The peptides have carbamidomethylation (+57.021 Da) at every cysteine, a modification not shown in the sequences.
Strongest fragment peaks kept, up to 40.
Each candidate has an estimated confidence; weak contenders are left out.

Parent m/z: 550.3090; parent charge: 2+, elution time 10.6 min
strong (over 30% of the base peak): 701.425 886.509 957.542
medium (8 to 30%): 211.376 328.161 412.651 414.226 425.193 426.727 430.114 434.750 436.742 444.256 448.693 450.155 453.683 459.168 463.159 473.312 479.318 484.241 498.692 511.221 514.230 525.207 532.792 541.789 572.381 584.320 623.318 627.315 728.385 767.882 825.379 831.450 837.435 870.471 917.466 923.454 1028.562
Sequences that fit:
1. AAAGQEVVINK - high, 99%
Modifications: none | Chemical formula: C47H82N14O16 | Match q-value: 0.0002 | Peptide ends: one end was not made by the enzyme | Order not shown by the fragments: G4-Q5, V8-K11
Marked peaks: y8-H2O^2+ at 434.75; y4 at 473.31; b6-NH3 at 511.22; y5 at 572.38; b7 at 627.32; y6 at 701.43; y8 at 886.51; y9 at 957.54

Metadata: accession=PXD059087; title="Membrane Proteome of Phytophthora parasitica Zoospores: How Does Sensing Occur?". The sample comes from Phytophthora nicotianae. The sample: material: zoospore flagella membrane fraction; time: zoospore stage; medium: V8 liquid medium, then 2% water agar for 7 days, zoospores released in water; extract: membrane-enriched (Mem-PER), SDS-PAGE gel band in-gel tryptic digest. The proteins underwent trypsin digestion. The peptides were measured on timsTOF Pro.